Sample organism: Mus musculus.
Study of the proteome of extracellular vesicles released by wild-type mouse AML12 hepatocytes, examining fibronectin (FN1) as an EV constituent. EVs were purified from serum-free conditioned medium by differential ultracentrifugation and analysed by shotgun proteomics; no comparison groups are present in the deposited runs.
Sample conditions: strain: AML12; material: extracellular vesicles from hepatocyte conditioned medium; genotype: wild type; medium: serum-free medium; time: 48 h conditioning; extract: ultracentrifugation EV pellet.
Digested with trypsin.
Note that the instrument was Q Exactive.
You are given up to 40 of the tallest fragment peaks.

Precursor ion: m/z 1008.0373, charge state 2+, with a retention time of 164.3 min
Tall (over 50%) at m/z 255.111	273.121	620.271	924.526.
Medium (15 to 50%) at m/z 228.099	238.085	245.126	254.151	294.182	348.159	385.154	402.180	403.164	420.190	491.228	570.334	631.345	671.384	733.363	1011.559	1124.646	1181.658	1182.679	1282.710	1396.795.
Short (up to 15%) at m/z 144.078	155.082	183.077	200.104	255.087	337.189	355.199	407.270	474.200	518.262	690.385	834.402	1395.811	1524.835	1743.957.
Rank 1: (cam)-NTFAEITGLSPGVTYLFK
Estimated confidence: 70%
Observed mass: 2014.060 Da
Peaks accounted for: 144.078 is a1; 155.082 is int(PG); 245.126 is a2; 254.151 is int(PGV); 255.111 is b2-H2O; 273.121 is b2; 294.182 is y2; 348.159 is int(FAE); 355.199 is int(GLSP); 402.180 is b3-H2O; 403.164 is b3-NH3; 407.270 is y3; 420.190 is b3; 474.200 is b4-NH3; 491.228 is b4; 518.262 is int(PGVTY); 570.334 is y4; 620.271 is b5; 631.345 is int(PGVTYL); 671.384 is y5; 733.363 is b6; 834.402 is b7; 924.526 is y8; 1011.559 is y9; 1124.646 is y10; 1181.658 is y11; 1282.710 is y12; 1395.811 is y13; 1524.835 is y14